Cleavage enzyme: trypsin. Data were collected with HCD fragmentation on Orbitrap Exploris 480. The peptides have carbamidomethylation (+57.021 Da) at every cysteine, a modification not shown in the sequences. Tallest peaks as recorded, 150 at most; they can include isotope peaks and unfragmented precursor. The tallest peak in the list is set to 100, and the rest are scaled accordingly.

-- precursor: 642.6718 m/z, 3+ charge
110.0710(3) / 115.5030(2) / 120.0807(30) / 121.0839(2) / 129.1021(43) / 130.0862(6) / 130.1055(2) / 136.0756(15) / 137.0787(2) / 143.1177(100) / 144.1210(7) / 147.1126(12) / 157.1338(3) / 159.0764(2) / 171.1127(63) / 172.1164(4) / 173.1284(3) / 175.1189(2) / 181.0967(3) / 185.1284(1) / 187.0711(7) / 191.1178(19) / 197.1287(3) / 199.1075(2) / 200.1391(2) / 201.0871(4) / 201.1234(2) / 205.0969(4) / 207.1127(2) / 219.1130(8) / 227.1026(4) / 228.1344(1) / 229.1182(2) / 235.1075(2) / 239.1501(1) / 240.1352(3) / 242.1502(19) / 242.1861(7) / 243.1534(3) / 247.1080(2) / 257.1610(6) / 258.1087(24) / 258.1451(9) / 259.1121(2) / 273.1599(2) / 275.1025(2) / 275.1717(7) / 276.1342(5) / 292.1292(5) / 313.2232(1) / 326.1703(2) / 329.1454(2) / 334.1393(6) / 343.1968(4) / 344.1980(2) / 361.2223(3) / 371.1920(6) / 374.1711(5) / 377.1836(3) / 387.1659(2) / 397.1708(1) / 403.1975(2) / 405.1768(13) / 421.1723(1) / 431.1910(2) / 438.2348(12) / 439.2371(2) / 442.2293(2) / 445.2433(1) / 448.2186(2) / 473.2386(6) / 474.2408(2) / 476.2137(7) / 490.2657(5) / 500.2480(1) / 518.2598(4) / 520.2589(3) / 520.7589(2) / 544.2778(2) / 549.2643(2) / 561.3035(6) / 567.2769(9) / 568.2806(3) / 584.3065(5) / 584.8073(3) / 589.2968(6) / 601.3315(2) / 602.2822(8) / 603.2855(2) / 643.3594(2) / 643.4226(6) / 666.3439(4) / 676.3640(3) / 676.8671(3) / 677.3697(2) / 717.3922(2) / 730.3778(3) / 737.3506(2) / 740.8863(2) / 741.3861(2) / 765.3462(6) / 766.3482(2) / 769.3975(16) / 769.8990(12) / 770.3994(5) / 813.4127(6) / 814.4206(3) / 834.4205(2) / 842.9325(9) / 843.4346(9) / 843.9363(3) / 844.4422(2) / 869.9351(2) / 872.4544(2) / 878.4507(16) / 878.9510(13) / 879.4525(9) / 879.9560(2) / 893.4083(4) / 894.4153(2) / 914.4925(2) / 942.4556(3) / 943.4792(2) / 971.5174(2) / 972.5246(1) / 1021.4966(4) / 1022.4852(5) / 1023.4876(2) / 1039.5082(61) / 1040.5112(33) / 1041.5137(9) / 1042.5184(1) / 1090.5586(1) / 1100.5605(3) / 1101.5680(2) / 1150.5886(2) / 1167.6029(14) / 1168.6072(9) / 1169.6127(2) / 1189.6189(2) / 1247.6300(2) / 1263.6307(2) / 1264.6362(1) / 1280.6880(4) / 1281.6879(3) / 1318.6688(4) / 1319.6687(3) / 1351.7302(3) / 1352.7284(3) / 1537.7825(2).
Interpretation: AVAFGEALKPEFVEYQK [99%]
Modified residues: none
Molecular formula: C91H136N20O26
Calculated monoisotopic mass: 1924.9935 Da
Error: +0.1 ppm
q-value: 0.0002
Precursor neutral mass: 1924.994 Da
Order not fixed by the main ion series: A1-V2
Interpreted peaks:
- 120.0807: F immonium
- 121.0839: F immonium isotope
- 129.1021: y1-H2O
- 130.0862: y1-NH3
- 130.1055: y1-H2O isotope
- 136.0756: Y immonium
- 137.0787: Y immonium isotope
- 143.1177: a2
- 144.1210: a2 isotope
- 147.1126: y1
- 157.1338: internal-AL-CO
- 159.0764: internal-GE-CO
- 171.1127: b2
- 172.1164: b2 isotope
- 185.1284: internal-AL
- 187.0711: internal-GE
- 191.1178: internal-AF-CO
- 199.1075: internal-PE-CO
- 201.0871: internal-EA
- 201.1234: internal-VE-CO
- 205.0969: internal-FG
- 219.1130: internal-AF
- 227.1026: internal-PE
- 229.1182: internal-VE
- 242.1502: b3
- 242.1861: internal-LK
- 243.1534: b3 isotope
- 257.1610: y2-H2O
- 258.1087: internal-GEA
- 258.1451: y2-NH3
- 259.1121: internal-GEA isotope
- 275.1717: y2
- 276.1342: internal-AFG
- 292.1292: internal-YQ
- 313.2232: internal-ALK
- 334.1393: internal-FGE
- 371.1920: internal-GEAL
- 374.1711: internal-PEF
- 405.1768: internal-AFGE
- 421.1723: internal-EYQ
- 438.2348: y3
- 439.2371: y3 isotope
- 473.2386: internal-PEFV
- 474.2408: internal-PEFV isotope
- 520.2589: y8(2+)
- 520.7589: y8(2+) isotope
- 549.2643: y4-H2O
- 567.2769: y4
- 568.2806: y4 isotope
- 584.3065: y9(2+)
- 584.8073: y9(2+) isotope
- 602.2822: internal-PEFVE
- 603.2855: internal-PEFVE isotope
- 666.3439: y5
- 676.3640: y11(2+)
- 676.8671: y11(2+) isotope
- 677.3697: y11(2+) 2nd isotope
- 740.8863: y12(2+)
- 741.3861: y12(2+) isotope
- 765.3462: internal-PEFVEY
- 766.3482: internal-PEFVEY isotope
- 769.3975: y13(2+)
- 769.8990: y13(2+) isotope
- 770.3994: y13(2+) 2nd isotope
- 813.4127: y6
- 814.4206: y6 isotope
- 834.4205: y14-NH3(2+)
- 842.9325: y14(2+)
- 843.4346: y14(2+) isotope
- 843.9363: y14(2+) 2nd isotope
- 844.4422: y14(2+) 3rd isotope
- 869.9351: y15-NH3(2+)
- 878.4507: y15(2+)
- 878.9510: y15(2+) isotope
- 879.4525: y15(2+) 2nd isotope
- 879.9560: y15(2+) 3rd isotope
- 942.4556: y7
- 1021.4966: y8-H2O
- 1022.4852: y8-NH3
- 1023.4876: y8-NH3 isotope
- 1039.5082: y8
- 1040.5112: y8 isotope
- 1041.5137: y8 2nd isotope
- 1042.5184: y8 3rd isotope
- 1167.6029: y9
- 1168.6072: y9 isotope
- 1169.6127: y9 2nd isotope
- 1280.6880: y10
- 1281.6879: y10 isotope
- 1351.7302: y11
- 1352.7284: y11 isotope
- 1537.7825: y13